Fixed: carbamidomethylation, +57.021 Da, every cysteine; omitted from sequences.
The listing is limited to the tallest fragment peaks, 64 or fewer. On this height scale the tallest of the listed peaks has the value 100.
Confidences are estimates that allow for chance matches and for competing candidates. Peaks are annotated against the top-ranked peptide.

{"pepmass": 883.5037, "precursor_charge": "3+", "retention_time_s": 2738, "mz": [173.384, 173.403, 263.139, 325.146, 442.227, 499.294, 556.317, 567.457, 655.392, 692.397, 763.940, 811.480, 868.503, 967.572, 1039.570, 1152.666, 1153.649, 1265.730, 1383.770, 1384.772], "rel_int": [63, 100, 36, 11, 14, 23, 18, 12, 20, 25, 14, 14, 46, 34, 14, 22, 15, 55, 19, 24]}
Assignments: {"499.294": "y5", "556.317": "y6 +G", "655.392": "y7 +V", "811.480": "y9 +GV", "868.503": "y10 +G", "967.572": "y11 +V", "1383.770": "y15", "692.397": "y15++", "1039.570": "b10", "1265.730": "b12 +LL", "263.139": "internal YV", "1384.772": "y15 13C"}
Proposed sequence: GYSPLHASLLLLPGYVVGGVVGPIGGR (0.90)
Chemical formula: C124H198N32O32 | Calculated monoisotopic mass: 2647.4850 Da | Matched intensity: 57% | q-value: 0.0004 | Protein match: Antiseptic resistance protein (qacA1, A0A0D8FS87) | Order taken from the database: G1-L10, P13-V16, G19-V20, P23-R27

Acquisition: Species of origin: Ferrimicrobium acidiphilum DSM 19497. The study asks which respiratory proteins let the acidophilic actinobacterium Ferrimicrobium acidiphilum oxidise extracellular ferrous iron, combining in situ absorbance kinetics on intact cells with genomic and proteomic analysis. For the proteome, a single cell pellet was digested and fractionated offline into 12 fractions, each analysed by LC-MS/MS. Experimental condition: run type: fraction series; strain: DSM 19497; material: cells; fraction: basic reverse phase fraction 11. Proteins were digested with trypsin. Acquisition details: instrument Orbitrap Fusion, fragmentation HCD.